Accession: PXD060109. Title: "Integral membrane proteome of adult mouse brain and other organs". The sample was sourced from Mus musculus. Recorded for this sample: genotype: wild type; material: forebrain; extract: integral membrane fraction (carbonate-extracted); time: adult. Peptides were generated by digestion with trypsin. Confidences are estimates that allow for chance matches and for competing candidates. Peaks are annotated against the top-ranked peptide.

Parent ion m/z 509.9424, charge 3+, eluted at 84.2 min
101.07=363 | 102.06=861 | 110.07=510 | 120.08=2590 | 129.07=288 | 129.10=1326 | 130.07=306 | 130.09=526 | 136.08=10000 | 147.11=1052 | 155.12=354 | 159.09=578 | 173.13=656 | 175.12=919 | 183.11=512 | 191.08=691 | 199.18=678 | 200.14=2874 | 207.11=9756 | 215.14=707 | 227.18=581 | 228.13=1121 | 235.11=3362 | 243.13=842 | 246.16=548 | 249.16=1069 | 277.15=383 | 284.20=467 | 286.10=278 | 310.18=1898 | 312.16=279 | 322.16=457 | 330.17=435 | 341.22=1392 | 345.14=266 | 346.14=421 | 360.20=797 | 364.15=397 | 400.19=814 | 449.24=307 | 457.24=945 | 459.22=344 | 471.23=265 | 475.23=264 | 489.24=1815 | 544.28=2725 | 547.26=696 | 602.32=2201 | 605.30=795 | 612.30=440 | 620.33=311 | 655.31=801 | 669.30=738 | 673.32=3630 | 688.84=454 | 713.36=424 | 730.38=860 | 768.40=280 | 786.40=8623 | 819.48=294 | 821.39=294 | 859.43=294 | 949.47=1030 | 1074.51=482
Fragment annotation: 101.07 [immonium Q] | 102.06 [immonium E] | 175.12 [y1] | 200.14 [a2] | 228.13 [b2] | 246.16 [y2] | 341.22 [b3] | 360.20 [y3] | 471.23 [y4-H2O] | 489.24 [y4] | 602.32 [y5] | 713.36 [y6-NH3] | 730.38 [y6] | 859.43 [y7] | 1074.51 [y9]
Best candidate: NILLTNEQLENAR
Estimated confidence: 0.99
Other contenders: none in contention
Mods: none | Molecular formula: C64H110N20O23 | Mass error: +0.1 ppm | Intensity explained: 19% | Cleavages seen: 10 of 12 | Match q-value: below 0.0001 | Order not shown by the fragments: N1-I2, T5-N6
Probable co-eluting peptide: AYLESFYK, charge 2, m/z 510.76; its peaks: 147.11 [y1] | 235.11 [b2] | 310.18 [y2] | 457.24 [y3] | 544.28 [y4] | 673.32 [y5] | 786.40 [y6] | 949.47 [y7]